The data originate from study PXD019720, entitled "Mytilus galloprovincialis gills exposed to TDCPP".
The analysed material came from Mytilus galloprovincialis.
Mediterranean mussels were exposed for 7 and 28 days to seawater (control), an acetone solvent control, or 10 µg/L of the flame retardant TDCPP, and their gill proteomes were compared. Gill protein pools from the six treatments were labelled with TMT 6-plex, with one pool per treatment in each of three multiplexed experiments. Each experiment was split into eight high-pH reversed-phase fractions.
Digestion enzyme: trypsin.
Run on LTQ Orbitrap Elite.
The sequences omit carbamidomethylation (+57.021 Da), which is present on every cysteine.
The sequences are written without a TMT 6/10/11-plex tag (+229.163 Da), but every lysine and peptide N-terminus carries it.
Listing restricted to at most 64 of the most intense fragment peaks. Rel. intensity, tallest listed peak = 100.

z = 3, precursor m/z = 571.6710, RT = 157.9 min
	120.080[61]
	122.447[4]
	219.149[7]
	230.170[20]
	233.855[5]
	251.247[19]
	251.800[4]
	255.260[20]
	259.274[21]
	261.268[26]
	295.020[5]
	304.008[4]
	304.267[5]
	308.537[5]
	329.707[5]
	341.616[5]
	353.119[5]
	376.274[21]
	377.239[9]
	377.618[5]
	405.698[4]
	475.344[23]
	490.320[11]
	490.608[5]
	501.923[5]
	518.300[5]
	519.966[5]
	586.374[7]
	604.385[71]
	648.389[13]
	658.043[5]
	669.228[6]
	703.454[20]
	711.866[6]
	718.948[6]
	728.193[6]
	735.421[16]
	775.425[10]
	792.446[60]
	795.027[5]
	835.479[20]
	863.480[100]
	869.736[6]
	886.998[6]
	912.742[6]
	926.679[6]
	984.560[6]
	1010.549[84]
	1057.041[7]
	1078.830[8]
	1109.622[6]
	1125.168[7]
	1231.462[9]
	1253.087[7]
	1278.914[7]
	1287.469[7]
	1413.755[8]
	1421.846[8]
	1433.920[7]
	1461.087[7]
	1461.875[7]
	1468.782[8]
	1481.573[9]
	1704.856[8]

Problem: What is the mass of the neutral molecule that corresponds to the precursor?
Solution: Multiplying (m/z − 1.00728) by 3 gives a neutral mass of 1711.991 Da.

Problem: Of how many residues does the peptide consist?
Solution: It contains 12 residues.

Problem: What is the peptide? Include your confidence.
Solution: FLGTSGAFVEVK (99%)

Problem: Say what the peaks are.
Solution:
863.48: b7
1010.55: b8
604.39: y3
120.08: imm. F
792.45: b6
475.34: y2
376.27: y1
230.17: intact tag
703.45: y4
735.42: b5
648.39: b4
490.32: b2
377.24: b1
586.37: y3-H2O
1109.62: b9

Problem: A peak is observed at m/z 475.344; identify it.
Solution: The identity of the m/z 475.344 peak is y2: the last 2 residues (VK), charge 1+.